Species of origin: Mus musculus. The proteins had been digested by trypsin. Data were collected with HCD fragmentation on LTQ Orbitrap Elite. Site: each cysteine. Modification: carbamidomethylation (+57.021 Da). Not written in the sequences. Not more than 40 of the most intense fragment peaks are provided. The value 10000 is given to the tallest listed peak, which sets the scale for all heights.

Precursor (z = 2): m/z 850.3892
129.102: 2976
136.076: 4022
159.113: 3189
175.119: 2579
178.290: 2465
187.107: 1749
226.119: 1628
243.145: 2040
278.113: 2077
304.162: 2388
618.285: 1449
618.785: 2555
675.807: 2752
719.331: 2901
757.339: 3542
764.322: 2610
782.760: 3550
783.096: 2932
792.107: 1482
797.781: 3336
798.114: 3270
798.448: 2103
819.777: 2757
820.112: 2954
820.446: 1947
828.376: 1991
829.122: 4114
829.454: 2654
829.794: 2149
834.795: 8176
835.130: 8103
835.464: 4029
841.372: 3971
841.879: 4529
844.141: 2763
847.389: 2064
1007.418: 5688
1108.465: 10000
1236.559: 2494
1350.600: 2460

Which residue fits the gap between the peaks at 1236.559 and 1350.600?
The spacing of 114.041 matches asparagine (N), whose residue mass is 114.043.

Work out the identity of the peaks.
| m/z | ion |
|---|---|
| 136.076 | Y immonium |
| 159.113 | a2+ |
| 175.119 | y1+ |
| 187.107 | b2+ |
| 243.145 | internal-NK |
| 278.113 | internal-YN |
| 304.162 | y2+ |
| 618.285 | y5+ |
| 618.785 | y10++ |
| 675.807 | y11++ |
| 719.331 | y6+ |
| 757.339 | y12++ |
| 841.879 | precursor-NH3++ |
| 847.389 | y7+ |
| 1007.418 | y8+ |
| 1108.465 | y9+ |
| 1236.559 | y10+ |
| 1350.600 | y11+ |

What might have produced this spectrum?
SVYNKTCQTANEER (99%)